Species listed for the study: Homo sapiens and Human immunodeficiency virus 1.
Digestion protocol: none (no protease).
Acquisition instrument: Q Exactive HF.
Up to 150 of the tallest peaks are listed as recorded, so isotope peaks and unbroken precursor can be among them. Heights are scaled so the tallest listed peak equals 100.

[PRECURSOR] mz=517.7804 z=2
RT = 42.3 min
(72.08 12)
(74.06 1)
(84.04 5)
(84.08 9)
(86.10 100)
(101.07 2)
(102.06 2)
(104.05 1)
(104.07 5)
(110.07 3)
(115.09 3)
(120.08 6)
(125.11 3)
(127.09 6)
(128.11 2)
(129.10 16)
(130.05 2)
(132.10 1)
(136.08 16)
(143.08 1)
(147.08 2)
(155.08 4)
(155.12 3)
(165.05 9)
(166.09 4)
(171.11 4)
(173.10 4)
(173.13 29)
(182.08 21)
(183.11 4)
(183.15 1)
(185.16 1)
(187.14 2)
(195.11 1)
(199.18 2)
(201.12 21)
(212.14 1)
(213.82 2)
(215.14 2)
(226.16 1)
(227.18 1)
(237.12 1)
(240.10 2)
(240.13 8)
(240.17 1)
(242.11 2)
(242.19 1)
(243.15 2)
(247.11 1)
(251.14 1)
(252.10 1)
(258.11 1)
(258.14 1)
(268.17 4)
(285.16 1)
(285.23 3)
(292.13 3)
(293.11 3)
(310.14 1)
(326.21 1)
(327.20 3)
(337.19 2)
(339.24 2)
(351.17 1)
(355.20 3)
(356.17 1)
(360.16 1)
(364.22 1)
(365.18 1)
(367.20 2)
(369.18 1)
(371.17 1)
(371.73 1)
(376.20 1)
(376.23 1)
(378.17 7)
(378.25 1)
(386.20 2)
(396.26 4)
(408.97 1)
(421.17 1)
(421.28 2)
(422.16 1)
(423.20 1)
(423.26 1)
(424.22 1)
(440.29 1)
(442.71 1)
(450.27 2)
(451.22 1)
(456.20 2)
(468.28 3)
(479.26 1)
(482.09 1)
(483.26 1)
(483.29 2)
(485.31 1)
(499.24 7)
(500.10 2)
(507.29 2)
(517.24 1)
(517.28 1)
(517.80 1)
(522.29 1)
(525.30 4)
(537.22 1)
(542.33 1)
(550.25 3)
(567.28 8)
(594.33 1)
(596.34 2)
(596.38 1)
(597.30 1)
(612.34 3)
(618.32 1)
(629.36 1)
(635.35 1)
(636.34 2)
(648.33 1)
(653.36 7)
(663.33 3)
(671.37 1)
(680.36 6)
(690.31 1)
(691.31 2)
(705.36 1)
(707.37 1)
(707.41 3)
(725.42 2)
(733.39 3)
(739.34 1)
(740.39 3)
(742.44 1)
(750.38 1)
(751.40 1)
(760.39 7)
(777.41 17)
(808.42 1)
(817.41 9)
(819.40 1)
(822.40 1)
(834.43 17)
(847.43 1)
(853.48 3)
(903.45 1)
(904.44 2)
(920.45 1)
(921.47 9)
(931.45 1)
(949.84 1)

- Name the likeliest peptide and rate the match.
  LSGPLKEQY (99%)

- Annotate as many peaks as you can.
  84.04 immonium E-18, 84.08 immonium K-17, 86.10 immonium L/I, 101.07 immonium Q, 102.06 immonium E, 127.09 int. GP-28, 136.08 immonium Y, 155.08 int. GP, 173.13 a2, 182.08 y1, 183.11 b2-18, 201.12 b2, 240.10 int. EQ-18, 240.13 b3-18, 242.11 int. SGP, 242.19 int. LK, 258.11 int. EQ, 258.14 b3, 268.17 int. GPL, 292.13 y2-18, 293.11 y2-17, 310.14 y2, 327.20 a4, 337.19 b4-18, 339.24 int. PLK, 355.20 b4, 386.20 int. KEQ, 396.26 int. GPLK, 421.17 y3-18, 422.16 y3-17, 440.29 a5, 450.27 b5-18, 468.28 b5, 550.25 y4-17, 567.28 y4, 596.34 int. PLKEQ, 596.38 b6, 663.33 y5-17, 680.36 y5, 707.41 b7-18, 725.42 b7, 760.39 y6-17, 777.41 y6, 817.41 y7-17, 834.43 y7, 853.48 b8, 903.45 y8-18, 904.44 y8-17, 921.47 y8